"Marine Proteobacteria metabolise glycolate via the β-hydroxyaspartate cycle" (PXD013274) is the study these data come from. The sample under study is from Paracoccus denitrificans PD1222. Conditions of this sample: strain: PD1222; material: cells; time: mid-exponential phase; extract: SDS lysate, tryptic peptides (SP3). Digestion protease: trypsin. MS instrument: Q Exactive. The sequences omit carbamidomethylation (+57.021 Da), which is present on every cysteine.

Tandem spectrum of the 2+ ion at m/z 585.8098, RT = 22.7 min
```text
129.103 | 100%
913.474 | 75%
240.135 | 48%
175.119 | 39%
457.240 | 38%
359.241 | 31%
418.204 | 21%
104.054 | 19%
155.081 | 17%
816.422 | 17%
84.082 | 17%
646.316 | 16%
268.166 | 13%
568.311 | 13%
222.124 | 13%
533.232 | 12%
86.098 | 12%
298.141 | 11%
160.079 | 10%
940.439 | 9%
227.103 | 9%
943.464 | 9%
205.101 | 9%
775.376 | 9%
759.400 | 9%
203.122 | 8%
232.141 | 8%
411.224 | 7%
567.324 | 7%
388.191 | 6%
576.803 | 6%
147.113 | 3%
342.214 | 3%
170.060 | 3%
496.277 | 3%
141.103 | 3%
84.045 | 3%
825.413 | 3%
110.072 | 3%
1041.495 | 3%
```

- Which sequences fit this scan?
  EKPGLLDGEGR, 99%

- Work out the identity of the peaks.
  84.045 [imm E-18] | 84.082 [imm K-17] | 86.098 [imm L/I] | 155.081 [int. PG] | 175.119 [y1] | 232.141 [y2] | 240.135 [b2-18] | 268.166 [int. PGL] | 418.204 [y4] | 457.240 [y9(2+)] | 496.277 [int. PGLLD] | 533.232 [y5] | 576.803 [prec-18(2+)] | 646.316 [y6] | 759.400 [y7] | 816.422 [y8] | 913.474 [y9]

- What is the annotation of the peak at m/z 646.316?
  Ion y6 is the peak at m/z 646.316: the last 6 residues (LDGEGR), charge 1+.